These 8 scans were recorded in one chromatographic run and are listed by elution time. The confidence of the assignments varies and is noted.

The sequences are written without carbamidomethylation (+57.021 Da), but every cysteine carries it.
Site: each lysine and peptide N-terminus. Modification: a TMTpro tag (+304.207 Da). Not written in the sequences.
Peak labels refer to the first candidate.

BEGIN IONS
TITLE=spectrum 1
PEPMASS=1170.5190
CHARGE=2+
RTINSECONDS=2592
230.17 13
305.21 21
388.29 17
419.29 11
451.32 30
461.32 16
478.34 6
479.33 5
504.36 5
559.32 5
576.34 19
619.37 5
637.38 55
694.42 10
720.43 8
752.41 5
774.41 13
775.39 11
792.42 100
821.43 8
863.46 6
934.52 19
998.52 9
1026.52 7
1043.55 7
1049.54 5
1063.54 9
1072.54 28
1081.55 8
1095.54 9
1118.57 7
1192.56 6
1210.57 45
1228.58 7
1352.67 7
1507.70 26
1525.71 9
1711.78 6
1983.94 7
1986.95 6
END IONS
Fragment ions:
- 451.32: y1
- 637.38: y3
- 752.41: y4
- 461.32: b1
- 576.34: b2
- 792.42: b4
- 863.46: b5
- 1026.52: b6
- 619.37: y3-H2O
- 821.43: y5-H3PO4
- 934.52: y6-H3PO4
- 1049.54: y7-H3PO4
- 559.32: b2-NH3
- 774.41: b4-H2O
- 775.39: b4-NH3
- 1095.54: b7-H3PO4
- 1210.57: b8-H3PO4
- 998.52: a6
- 305.21: whole tag
Potential peptides:
#1 RDTDAYS(ph)DLS(ph)DGEK, 99%

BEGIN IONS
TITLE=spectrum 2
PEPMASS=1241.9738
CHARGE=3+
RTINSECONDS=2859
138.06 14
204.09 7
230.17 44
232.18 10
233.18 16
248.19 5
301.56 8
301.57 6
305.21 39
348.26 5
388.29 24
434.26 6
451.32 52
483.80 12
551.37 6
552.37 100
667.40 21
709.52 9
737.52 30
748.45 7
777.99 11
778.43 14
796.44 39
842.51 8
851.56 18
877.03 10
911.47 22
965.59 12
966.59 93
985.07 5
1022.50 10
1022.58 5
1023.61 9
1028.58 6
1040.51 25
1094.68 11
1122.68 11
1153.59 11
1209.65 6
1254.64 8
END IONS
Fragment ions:
- 451.32: y1
- 552.37: y2
- 667.40: y3
- 796.44: y4
- 911.47: y5
- 1040.51: y6
- 1153.59: y7
- 1254.64: y8
- 737.52: b1
- 851.56: b2
- 966.59: b3
- 483.80: b3++
- 1023.61: b4
- 1122.68: b5
- 777.99: b6++
- 842.51: b7++
- 778.43: y4-H2O
- 1022.50: y6-H2O
- 877.03: b8-H3PO4++
- 985.07: b10-H3PO4++
- 1028.58: b11-H3PO4++
- 709.52: a1
- 1094.68: a5
- 305.21: whole tag
Potential peptides:
#1 KNDGVKES(ph)SESTNTTIEDEDTK, 85%
#2 KNDGVKESS(ph)ESTNTTIEDEDTK, 10%
Positional isomers that this scan does not fully resolve.

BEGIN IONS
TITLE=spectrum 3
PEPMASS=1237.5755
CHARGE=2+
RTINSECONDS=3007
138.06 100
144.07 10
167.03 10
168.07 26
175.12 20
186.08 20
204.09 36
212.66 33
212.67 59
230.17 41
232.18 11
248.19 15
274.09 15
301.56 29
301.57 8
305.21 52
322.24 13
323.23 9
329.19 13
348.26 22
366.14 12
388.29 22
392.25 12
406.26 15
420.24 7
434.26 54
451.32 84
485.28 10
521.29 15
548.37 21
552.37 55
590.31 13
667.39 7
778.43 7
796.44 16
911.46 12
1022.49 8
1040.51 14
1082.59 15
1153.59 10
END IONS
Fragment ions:
- 451.32: y1
- 552.37: y2
- 667.39: y3
- 796.44: y4
- 911.46: y5
- 1040.51: y6
- 1153.59: y7
- 434.26: b1
- 521.29: b2
- 778.43: y4-H2O
- 1022.49: y6-H2O
- 590.31: b3-H3PO4
- 406.26: a1
- 305.21: whole tag
Potential peptides:
#1 ESS(ph)ESTNTTIEDEDTK, 60%
#2 ESSES(ph)TNTTIEDEDTK, 25%
#3 ESSEST(ph)NTTIEDEDTK, 5%
Positional isomers that this scan does not fully resolve.

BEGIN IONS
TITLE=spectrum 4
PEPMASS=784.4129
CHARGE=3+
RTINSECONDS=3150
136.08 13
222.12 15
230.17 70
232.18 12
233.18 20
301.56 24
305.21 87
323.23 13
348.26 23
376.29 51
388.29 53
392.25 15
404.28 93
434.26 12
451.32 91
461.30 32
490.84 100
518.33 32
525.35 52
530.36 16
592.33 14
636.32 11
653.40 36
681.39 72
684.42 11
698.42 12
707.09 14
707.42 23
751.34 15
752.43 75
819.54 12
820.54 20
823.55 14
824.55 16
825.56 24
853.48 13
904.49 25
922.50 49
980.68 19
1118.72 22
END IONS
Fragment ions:
- 451.32: y1
- 980.68: y3
- 490.84: y3++
- 404.28: b1
- 461.30: b2
- 518.33: b3
- 681.39: b4
- 752.43: b5
- 853.48: b6
- 525.35: y4-H3PO4++
- 922.50: b7-H3PO4
- 376.29: a1
- 653.40: a4
- 530.36: PK internal
- 136.08: imm Y
- 305.21: whole tag
Potential peptides:
#1 VGGYATS(ph)PSS(ph)PKK, 75%
#2 VGGYATSPS(ph)S(ph)PKK, 15%
Positional isomers that this scan does not fully resolve.

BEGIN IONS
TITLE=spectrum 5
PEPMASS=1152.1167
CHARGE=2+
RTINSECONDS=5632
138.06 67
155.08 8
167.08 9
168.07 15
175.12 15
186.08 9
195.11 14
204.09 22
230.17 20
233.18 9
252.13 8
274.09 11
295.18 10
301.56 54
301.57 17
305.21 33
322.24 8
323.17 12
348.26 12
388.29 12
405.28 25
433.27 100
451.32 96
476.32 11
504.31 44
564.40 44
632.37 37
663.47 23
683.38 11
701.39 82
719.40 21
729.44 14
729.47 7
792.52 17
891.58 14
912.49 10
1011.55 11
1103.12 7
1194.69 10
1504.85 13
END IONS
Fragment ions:
- 451.32: y1
- 564.40: y2
- 663.47: y3
- 792.52: y4
- 891.58: y5
- 1194.69: y8
- 1504.85: y12
- 433.27: b1
- 504.31: b2
- 632.37: b3
- 701.39: b4-H3PO4
- 912.49: b7-H3PO4
- 1011.55: b8-H3PO4
- 405.28: a1
- 476.32: a2
- 1103.12: p-H3PO4++
- 155.08: PG internal
- 305.21: whole tag
Potential peptides:
#1 QAQS(ph)PGGVSSEVEVLK, 99%

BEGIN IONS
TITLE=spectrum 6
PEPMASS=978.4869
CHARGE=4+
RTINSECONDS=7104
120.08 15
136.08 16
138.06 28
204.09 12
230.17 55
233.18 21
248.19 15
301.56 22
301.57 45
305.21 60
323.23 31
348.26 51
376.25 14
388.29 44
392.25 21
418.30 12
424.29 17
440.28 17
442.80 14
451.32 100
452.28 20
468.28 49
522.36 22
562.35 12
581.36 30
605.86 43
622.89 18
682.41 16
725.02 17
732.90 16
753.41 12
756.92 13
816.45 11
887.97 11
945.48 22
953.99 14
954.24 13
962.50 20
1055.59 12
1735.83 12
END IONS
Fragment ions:
- 451.32: y1
- 452.28: b1
- 442.80: b2++
- 605.86: b6++
- 756.92: b9++
- 887.97: b11++
- 945.48: b12++
- 562.35: y2-H2O
- 622.89: y8-H3PO4++
- 816.45: y11-H3PO4++
- 962.50: y13-H3PO4++
- 424.29: a1
- 953.99: p-H3PO4++++
- 120.08: imm F
- 136.08: imm Y
- 305.21: whole tag
- 954.24: p-H3PO4++++ isotope
Potential peptides:
#1 FKGPGDTSNFDDYEEEEIRVS(ph)INEK, 90%

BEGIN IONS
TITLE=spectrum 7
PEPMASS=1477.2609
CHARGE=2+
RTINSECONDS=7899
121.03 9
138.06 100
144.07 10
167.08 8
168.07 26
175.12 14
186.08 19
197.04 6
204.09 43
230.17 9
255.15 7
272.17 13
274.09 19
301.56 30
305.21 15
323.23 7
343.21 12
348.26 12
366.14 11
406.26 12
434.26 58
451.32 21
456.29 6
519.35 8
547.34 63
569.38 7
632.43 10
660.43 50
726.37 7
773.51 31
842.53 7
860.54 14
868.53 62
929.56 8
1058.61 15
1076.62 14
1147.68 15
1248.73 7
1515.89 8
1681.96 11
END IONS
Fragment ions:
- 175.12: y1
- 272.17: y2
- 343.21: y3
- 456.29: y4
- 569.38: y5
- 868.53: y8
- 434.26: b1
- 547.34: b2
- 660.43: b3
- 773.51: b4
- 860.54: b5
- 1076.62: b7
- 255.15: y2-NH3
- 1147.68: y11-H3PO4
- 1248.73: y12-H3PO4
- 1515.89: y15-H3PO4
- 842.53: b5-H2O
- 929.56: b6-H2O
- 1058.61: b7-H2O
- 406.26: a1
- 519.35: a2
- 632.43: a3
- 305.21: whole tag
Potential peptides:
#1 ELILSSEPS(ph)PAVTPVT(ph)PTTLIAPR, 85%

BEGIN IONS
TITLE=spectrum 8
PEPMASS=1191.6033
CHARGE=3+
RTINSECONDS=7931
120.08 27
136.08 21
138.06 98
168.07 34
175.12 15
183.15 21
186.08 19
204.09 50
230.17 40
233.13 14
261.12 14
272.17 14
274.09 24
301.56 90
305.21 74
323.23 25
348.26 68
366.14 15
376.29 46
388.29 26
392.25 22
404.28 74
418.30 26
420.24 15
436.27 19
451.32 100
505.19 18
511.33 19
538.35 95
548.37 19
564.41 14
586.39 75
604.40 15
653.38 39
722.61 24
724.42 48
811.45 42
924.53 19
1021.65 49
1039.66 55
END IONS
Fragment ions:
- 451.32: y1
- 538.35: y2
- 653.38: y3
- 724.42: y4
- 811.45: y5
- 924.53: y6
- 404.28: b1
- 604.40: b3
- 586.39: b3-H2O
- 1039.66: b7-H3PO4
- 376.29: a1
- 233.13: PY-CO internal
- 261.12: PY internal
- 505.19: PYED internal
- 120.08: imm F
- 136.08: imm Y
- 305.21: whole tag
Potential peptides:
#1 VLSPLRS(ph)PPLLGSES(ph)PYEDFLSADSK, 50%
#2 VLSPLRS(ph)PPLLGS(ph)ESPYEDFLSADSK, 10%
#3 VLS(ph)PLRSPPLLGSES(ph)PYEDFLSADSK, 10%
#4 VLSPLRSPPLLGSES(ph)PY(ph)EDFLSADSK, 5%
Positional isomers that this scan does not fully resolve.

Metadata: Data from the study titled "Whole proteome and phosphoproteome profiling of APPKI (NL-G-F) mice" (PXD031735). The sample is from Mus musculus. Conditions of this sample: material: brain. The peptides result from digestion with trypsin. Measured on Q Exactive HF (HCD).